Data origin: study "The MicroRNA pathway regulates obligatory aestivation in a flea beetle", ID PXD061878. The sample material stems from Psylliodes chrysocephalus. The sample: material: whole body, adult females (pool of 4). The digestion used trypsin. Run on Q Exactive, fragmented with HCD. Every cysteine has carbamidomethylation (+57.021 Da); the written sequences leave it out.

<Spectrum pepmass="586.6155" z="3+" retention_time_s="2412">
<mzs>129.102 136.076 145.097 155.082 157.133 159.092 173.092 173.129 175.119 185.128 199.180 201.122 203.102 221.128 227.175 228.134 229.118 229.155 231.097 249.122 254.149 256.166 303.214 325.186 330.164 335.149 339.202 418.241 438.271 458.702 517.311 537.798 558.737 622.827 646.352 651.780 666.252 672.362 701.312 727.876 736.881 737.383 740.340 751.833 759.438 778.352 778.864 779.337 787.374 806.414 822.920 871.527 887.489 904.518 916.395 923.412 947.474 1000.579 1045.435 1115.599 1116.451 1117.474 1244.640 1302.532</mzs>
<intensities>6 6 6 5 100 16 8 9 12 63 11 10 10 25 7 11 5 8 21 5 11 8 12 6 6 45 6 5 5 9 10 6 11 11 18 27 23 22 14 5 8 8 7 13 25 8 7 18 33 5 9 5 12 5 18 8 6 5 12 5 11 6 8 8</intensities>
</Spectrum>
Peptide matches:
1. ALATVWAEHLSEDCR 0.99
Mods: only the fixed ones
Precursor mass error: +2.5 ppm
Explained intensity: 53%
Protein: 60S ribosomal protein L3 (PSYICH_LOCUS1851, A0A9P0CJ05)
Taxon: Psylliodes chrysocephalus
Neutral mass: 1756.825 Da
Order not shown by the fragments: A1-L2, S11-D13
Fragment ions: 145.097 (int(AT-CO)), 155.082 (int(AT-H2O)), 157.133 (a2), 159.092 (imm. W), 173.092 (int(AT)), 173.129 (int(TV-CO)), 175.119 (y1), 185.128 (b2), 201.122 (int(TV)), 256.166 (b3), 330.164 (int(LSE)), 335.149 (y2), 339.202 (b4-H2O), 438.271 (b5-H2O), 458.702 (y7++), 558.737 (y9++), 651.780 (y10++), 666.252 (y5), 701.312 (y11++), 751.833 (y12++), 778.352 (y13-H2O++), 779.337 (y6), 916.395 (y7), 1045.435 (y8)